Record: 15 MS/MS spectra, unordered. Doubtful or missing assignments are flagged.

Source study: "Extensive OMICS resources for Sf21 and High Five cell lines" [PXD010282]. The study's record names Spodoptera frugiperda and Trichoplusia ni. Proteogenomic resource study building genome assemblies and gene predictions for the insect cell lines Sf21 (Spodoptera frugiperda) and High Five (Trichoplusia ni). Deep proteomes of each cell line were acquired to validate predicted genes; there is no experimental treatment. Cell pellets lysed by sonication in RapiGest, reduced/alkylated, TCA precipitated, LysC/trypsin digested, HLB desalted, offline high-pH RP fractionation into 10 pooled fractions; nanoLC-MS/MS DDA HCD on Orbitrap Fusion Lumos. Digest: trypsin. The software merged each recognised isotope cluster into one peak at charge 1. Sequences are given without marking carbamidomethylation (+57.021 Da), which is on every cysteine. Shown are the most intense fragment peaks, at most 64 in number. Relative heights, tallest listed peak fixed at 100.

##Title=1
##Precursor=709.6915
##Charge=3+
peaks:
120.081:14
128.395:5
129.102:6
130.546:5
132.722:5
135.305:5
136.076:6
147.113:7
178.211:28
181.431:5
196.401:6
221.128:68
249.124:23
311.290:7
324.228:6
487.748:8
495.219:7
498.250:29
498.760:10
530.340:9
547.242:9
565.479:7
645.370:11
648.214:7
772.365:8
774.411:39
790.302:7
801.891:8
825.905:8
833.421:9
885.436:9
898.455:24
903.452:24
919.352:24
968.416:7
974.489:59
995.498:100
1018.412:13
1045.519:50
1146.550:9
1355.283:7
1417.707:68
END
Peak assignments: 120.08 -> F immonium, 129.10 -> y1-H2O+, 147.11 -> y1+, 221.13 -> a2+, 249.12 -> b2+, 487.75 -> y8++, 530.34 -> y4+, 645.37 -> y5+, 774.41 -> y6+, 825.91 -> y14++, 833.42 -> b7+, 885.44 -> y7-H2O+, 903.45 -> y7+, 974.49 -> y8+, 1045.52 -> y9+
Suggested sequence: TFNIKNDFTAAEEDQVRK at M+1 (0.99)
Source protein: S-phase kinase-associated protein 1 (LOC118263681, S4WXF0); Position in protein: 137-154; Protein's organism: Spodoptera frugiperda; Residues the ladder does not order: T1-F2, N3-I4, K5-D7, F8-T9, Q15-R17

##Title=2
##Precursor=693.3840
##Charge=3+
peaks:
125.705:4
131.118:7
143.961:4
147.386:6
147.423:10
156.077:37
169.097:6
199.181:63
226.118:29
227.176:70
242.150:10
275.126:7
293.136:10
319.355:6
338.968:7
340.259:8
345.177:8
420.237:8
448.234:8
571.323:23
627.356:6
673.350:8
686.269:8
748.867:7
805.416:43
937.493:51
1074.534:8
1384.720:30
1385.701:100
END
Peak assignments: 156.08 -> y1+, 169.10 -> int. PA, 199.18 -> a2+, 226.12 -> int. QP, 227.18 -> b2+, 242.15 -> int. LQ, 275.13 -> y2-H2O+, 293.14 -> y2+, 340.26 -> b3+, 448.23 -> int. PAAAH, 805.42 -> y15++, 937.49 -> y8+, 1384.72 -> y13+
Suggested sequence: IILQPQPAAAHPAVYTIHH at M+1 (0.90)
Source protein: Zinc finger protein 343-like isoform X1 (LOC113503038, A0A7E5WKH8); Position in protein: 826-844; Protein's organism: Trichoplusia ni; Residues the ladder does not order: P5-Q6, P7-H11, P12-I17

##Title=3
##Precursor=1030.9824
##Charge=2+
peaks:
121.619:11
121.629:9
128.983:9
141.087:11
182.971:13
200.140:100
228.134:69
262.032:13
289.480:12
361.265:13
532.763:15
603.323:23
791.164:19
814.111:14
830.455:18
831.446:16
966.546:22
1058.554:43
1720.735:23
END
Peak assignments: 200.14 -> a2+, 228.13 -> b2+, 603.32 -> y5+, 830.46 -> y7+, 1058.55 -> y9+
Suggested sequence: NIIDDNSDDDINLSQNVR at M+1 (0.60)

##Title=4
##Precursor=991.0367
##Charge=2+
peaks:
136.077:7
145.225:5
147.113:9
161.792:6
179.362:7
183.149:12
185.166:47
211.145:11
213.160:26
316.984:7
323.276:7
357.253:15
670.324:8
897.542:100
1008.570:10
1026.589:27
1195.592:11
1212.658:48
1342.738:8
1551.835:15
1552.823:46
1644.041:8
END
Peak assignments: 147.11 -> y1+, 183.15 -> int. PL-CO, 185.17 -> a2+, 211.15 -> int. PL, 213.16 -> b2+, 357.25 -> y3+, 897.54 -> y8+, 1008.57 -> y9-H2O+, 1026.59 -> y9+, 1212.66 -> y10+, 1551.84 -> y13+
Suggested sequence: VITDPLEWEPSLKDPLK at M+1 (0.90)
Residues the ladder does not order: V1-I2, T3-D4, P5-E7, P10-D14, P15-L16

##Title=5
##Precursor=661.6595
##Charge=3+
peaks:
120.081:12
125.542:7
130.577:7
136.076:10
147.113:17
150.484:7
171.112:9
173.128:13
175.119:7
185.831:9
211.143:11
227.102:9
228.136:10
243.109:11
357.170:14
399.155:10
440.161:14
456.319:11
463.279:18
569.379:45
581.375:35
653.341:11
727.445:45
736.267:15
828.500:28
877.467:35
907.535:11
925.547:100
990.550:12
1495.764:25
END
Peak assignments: 120.08 -> F immonium, 136.08 -> Y immonium, 175.12 -> y1+, 211.14 -> int. PL, 227.10 -> b2+, 440.16 -> b4-H2O+, 463.28 -> y9++, 569.38 -> y5+, 727.45 -> y7+, 828.50 -> y8+, 907.54 -> y9-H2O+, 925.55 -> y9+
Suggested sequence: EPACYSFTTPTGTPLLAR at M+1 (0.90)
Source protein: acid phosphatase (LOC113496175, A0A7E5VSI2); Position in protein: 221-238; Protein's organism: Trichoplusia ni; Residues the ladder does not order: E1-P2, A3-T9, G12-T13, P14-A17

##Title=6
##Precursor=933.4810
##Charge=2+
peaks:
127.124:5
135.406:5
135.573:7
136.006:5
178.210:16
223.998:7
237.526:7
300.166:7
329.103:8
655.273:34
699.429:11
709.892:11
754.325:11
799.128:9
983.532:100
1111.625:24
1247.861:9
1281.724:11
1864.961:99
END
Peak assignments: 655.27 -> b6+, 709.89 -> y14++, 754.33 -> b7+, 983.53 -> y10+, 1111.63 -> y11+, 1281.72 -> y13+, 1864.96 -> parent+
Suggested sequence: DTETHAVKPVQSPTAAGR at M+1 (0.90)
Source protein: SH3 domain-containing kinase-binding protein 1-like isoform X1 (LOC113500745, A0A7E5WB70); Position in protein: 547-564; Protein's organism: Trichoplusia ni; Residues the ladder does not order: D1-T4, P9-R18

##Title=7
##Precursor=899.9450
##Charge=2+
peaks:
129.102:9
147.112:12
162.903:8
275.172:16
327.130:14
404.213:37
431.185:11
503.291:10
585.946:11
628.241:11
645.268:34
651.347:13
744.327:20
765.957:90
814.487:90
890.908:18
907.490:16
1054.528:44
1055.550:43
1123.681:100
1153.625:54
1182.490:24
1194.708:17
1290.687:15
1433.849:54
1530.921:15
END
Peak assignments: 129.10 -> y1-H2O+, 147.11 -> y1+, 275.17 -> y3+, 327.13 -> b3-H2O+, 404.21 -> y4+, 503.29 -> y5+, 628.24 -> b5-NH3+, 645.27 -> b5+, 744.33 -> b6+, 907.49 -> y8+, 1153.63 -> y10+, 1290.69 -> y11+
Suggested sequence: ETNYHVFYQLVEGAK at M+1 (0.99)
Residues the ladder does not order: E1-Y4, Y8-L10, G13-A14

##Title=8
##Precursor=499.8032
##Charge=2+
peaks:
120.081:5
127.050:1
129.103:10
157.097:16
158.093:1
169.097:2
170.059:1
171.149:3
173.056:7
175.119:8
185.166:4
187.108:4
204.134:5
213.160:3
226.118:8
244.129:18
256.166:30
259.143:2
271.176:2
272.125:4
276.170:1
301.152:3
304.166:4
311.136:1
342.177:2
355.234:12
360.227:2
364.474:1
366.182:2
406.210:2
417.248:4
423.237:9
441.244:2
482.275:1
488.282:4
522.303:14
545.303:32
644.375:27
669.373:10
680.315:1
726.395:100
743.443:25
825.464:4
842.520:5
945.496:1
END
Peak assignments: 129.10 -> a1+, 157.10 -> b1+, 187.11 -> y2-NH3+, 204.13 -> y2+, 256.17 -> b2+, 355.23 -> b3+, 360.23 -> y4+, 417.25 -> y5+, 488.28 -> y6+, 545.30 -> y7+, 644.38 -> y8+, 743.44 -> y9+, 842.52 -> y10+
Suggested sequence: [+43.0058]-LVVVGAGGVGK (0.85)
Precursor error: -0.2 ppm; Residues the ladder does not order: G8-V9, G10-K11

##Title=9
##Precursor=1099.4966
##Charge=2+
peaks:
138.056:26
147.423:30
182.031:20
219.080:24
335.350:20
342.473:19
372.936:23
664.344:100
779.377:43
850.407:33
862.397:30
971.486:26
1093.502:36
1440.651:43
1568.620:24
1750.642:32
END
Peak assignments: 219.08 -> b2+, 664.34 -> y5+, 779.38 -> y6+, 850.41 -> y7+, 1093.50 -> y9+, 1440.65 -> y12+
Suggested sequence: AM[+15.9949]LSGPGQFAENEAN[+0.9840]EVNFR (0.80); alternatively AMLSGP[+15.9949]GQFAENEAN[+0.9840]EVNFR (0.05)

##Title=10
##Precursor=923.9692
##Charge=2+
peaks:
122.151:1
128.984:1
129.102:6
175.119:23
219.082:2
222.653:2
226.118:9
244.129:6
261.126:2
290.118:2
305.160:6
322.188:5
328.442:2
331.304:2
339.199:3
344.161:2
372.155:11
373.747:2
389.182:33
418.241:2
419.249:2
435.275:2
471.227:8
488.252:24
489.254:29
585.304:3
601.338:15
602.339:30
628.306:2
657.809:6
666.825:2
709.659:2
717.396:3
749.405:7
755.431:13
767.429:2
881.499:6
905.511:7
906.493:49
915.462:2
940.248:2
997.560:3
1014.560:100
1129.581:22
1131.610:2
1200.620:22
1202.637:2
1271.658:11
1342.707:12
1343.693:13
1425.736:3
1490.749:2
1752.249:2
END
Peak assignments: 175.12 -> y1+, 226.12 -> b3-H2O+, 244.13 -> b3+, 290.12 -> int. M[+15.9949]AA, 339.20 -> b4-H2O+, 628.31 -> b7-H2O+, 717.40 -> y6+, 1014.56 -> y9+, 1129.58 -> y10+, 1200.62 -> y11+, 1271.66 -> y12+, 1342.71 -> y13+, 1425.74 -> y14-CH4SO+
Suggested sequence: AATLM[+15.9949]AAADPSLATLQER at M+1 (0.90)
Source protein: Lysosomal-associated transmembrane protein 4A isoform X1 (LOC113498588, A0A7E5W2F7); Position in protein: 274-291; Protein's organism: Trichoplusia ni; Residues the ladder does not order: A1-T3, L4-M5, P10-L12, A13-E17

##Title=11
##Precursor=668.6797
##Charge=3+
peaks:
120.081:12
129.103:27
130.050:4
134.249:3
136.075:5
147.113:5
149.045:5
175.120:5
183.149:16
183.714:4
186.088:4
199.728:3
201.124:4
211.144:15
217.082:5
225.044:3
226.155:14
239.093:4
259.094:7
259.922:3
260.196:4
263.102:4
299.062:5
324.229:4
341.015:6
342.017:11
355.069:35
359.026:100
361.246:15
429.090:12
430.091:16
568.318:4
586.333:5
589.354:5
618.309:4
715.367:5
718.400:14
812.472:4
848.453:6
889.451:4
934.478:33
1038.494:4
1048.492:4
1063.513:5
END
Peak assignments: 120.08 -> F immonium, 129.10 -> y1-H2O+, 147.11 -> y1+, 226.16 -> b2+, 260.20 -> y2+, 324.23 -> int. PIL, 361.25 -> y3+, 589.35 -> y5+, 715.37 -> int. PILFDE, 718.40 -> y6+, 889.45 -> y15++, 934.48 -> y8+, 1063.51 -> y9+
Suggested sequence: PKPILFDEESEEEVTLK at M+1 (0.99)
Source protein: Protein KRI1 homolog (LOC113501963, A0A7E5WEH8); Position in protein: 2-18; Protein's organism: Trichoplusia ni; Residues the ladder does not order: P1-K2, P3-E8, S10-E11, E13-V14

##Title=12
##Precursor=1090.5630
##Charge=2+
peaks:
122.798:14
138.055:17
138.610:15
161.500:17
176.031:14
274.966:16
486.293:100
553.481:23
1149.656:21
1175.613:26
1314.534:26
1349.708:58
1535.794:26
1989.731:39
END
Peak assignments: 486.29 -> y4+, 1175.61 -> y10+, 1349.71 -> y12+, 1535.79 -> y14+
Suggested sequence: VVSDSGVSVSSFATQIEPLEK at M+1 (0.60)

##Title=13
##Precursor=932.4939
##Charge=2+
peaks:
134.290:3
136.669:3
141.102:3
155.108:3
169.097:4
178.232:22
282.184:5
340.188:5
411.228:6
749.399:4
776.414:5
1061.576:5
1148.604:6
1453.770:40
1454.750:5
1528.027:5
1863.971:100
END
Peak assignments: 141.10 -> a2+, 169.10 -> b2+, 282.18 -> b3+, 340.19 -> int. PLE, 411.23 -> b4+, 776.41 -> y8+, 1061.58 -> y11+, 1148.60 -> y12+, 1453.77 -> y15+, 1863.97 -> parent+
Suggested sequence: APLEPAHSTAIAAVEASTK (0.90)
Precursor error: -0.3 ppm; Source protein: Pyruvate kinase (LOC113500423, A0A7E5W8P4); Position in protein: 409-427; Protein's organism: Trichoplusia ni; Residues the ladder does not order: A1-P2, P5-H7, T9-I11, A12-K19

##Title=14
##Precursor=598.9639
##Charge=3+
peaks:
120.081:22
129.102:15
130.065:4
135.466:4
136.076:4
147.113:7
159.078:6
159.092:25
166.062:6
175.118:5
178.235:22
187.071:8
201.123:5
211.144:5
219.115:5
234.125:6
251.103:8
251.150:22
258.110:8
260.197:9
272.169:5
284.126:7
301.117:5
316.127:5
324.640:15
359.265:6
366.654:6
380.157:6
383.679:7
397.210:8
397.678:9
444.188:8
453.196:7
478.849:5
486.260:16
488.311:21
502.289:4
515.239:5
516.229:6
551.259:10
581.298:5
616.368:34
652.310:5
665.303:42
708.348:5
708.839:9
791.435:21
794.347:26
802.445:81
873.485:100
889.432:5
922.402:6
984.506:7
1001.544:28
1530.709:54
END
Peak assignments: 129.10 -> y1-H2O+, 147.11 -> y1+, 159.08 -> int. AN[+0.9840]-CO, 159.09 -> W immonium, 187.07 -> int. AN[+0.9840], 251.15 -> b2+, 258.11 -> int. EQ, 260.20 -> y2+, 301.12 -> int. NAN[+0.9840], 324.64 -> b6-NH3++, 359.27 -> y3+, 397.68 -> b7++, 444.19 -> int. WQE, 453.20 -> b8-NH3++, 488.31 -> y4+, 551.26 -> b5+, 616.37 -> y5+, 665.30 -> b6+, 794.35 -> b7+, 802.45 -> y6+, 873.49 -> y7+, 922.40 -> b8+, 984.51 -> y8-NH3+, 1001.54 -> y8+
Suggested sequence: IHNAN[+0.9840]NEQAWQEVLK (0.50); alternatively IHN[+0.9840]ANNEQAWQEVLK (0.45)

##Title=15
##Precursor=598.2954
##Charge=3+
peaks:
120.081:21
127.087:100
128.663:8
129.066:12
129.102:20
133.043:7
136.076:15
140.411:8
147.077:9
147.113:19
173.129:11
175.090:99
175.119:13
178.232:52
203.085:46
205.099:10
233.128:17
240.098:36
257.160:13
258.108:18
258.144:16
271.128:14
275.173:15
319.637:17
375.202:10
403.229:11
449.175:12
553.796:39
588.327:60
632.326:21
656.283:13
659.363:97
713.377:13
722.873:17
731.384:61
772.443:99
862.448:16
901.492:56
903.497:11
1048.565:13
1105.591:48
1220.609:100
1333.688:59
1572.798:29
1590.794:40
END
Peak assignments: 120.08 -> F immonium, 129.07 -> int. AG, 129.10 -> y1-H2O+, 147.11 -> y1+, 175.09 -> a2+, 203.09 -> b2+, 205.10 -> int. GF, 240.10 -> int. EQ-H2O, 258.11 -> int. EQ, 375.20 -> y3+, 588.33 -> y5+, 659.36 -> y6+, 722.87 -> y13-NH3++, 731.38 -> y13++, 772.44 -> y7+, 901.49 -> y8+, 1048.57 -> y9+, 1105.59 -> y10+, 1220.61 -> y11+, 1333.69 -> y12+, 1572.80 -> y14-H2O+, 1590.79 -> y14+
Suggested sequence: AMEQLN[+0.9840]GFELAGRPMK (0.98)
Precursor error: -0.2 ppm; Residues the ladder does not order: A1-M2, G12-R13, P14-M15